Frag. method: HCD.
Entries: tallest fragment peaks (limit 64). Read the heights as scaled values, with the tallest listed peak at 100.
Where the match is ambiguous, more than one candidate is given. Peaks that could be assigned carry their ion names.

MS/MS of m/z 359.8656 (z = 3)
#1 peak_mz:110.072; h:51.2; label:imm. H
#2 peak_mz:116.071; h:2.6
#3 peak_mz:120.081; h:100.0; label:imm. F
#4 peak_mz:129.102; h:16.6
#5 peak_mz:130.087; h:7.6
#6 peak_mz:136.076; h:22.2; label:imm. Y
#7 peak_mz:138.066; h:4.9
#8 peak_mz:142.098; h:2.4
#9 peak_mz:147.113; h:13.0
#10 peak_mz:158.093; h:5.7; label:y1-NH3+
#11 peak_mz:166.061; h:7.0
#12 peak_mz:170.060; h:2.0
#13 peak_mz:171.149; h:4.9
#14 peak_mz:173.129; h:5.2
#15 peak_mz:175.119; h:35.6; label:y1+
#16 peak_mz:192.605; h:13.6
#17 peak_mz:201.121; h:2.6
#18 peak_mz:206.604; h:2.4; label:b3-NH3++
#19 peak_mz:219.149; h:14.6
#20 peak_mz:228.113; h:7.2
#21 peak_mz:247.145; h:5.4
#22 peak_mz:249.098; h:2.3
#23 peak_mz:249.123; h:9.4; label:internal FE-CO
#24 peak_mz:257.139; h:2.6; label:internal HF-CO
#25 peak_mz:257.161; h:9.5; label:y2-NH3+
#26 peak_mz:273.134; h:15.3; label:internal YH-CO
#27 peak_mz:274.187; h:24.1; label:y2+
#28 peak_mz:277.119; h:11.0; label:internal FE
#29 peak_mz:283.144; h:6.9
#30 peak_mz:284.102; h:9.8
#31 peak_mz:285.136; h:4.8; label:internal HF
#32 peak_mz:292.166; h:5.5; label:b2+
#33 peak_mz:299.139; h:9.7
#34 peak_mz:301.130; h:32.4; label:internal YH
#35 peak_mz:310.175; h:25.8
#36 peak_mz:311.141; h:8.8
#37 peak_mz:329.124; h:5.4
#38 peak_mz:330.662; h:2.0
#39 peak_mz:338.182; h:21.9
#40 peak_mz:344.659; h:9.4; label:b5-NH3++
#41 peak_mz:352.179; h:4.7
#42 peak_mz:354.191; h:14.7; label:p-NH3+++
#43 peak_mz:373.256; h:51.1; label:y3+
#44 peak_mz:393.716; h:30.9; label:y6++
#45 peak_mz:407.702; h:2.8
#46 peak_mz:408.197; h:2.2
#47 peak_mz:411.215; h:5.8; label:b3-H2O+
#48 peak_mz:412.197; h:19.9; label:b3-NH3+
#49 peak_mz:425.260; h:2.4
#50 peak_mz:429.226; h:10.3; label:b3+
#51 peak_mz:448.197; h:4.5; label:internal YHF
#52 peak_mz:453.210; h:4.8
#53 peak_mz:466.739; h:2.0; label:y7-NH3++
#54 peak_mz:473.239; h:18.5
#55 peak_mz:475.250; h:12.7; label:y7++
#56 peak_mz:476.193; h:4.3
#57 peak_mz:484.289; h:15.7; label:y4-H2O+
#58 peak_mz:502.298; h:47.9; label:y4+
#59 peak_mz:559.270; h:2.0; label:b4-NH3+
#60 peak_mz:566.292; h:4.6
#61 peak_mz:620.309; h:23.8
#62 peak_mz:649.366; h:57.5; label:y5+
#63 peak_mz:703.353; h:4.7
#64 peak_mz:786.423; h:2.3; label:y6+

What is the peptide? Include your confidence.
KYHFEVVR - confident, 99%